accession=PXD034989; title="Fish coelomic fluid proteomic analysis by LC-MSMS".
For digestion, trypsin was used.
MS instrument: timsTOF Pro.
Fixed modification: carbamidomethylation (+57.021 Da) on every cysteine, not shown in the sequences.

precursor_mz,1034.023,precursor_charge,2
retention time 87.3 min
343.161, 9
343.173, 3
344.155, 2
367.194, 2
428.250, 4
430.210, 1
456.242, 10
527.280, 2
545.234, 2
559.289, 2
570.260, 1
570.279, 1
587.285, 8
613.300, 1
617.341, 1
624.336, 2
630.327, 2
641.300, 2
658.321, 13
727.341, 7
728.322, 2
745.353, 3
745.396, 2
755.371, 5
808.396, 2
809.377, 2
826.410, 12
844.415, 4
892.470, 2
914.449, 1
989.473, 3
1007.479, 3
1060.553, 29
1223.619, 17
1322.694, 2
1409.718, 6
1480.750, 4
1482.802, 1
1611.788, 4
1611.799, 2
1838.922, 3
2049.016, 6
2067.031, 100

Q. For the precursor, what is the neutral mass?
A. With 1.00728 as the proton mass, (m/z − 1.00728) × 2 = 2066.031 Da.

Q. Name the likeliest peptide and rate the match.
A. DINLMASVYPAFQHLGYK
Match confidence: 99%
Competing matches: nothing close

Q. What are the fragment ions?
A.
- b3, 343.161
- y3, 367.194
- a4, 428.250
- internal NLMA, 430.210
- b4, 456.242
- a5, 559.289
- b5-17, 570.260
- b5, 587.285
- y5, 617.341
- a6, 630.327
- b6-17, 641.300
- b6, 658.321
- b7-18, 727.341
- b7-17, 728.322
- b7, 745.353
- y6, 745.396
- b8-18, 826.410
- b8, 844.415
- y7, 892.470
- b9-18, 989.473
- b9, 1007.479
- y9, 1060.553
- y10, 1223.619
- y11, 1322.694
- y12, 1409.718
- y13, 1480.750
- y14, 1611.799
- y16, 1838.922
- p, 2067.031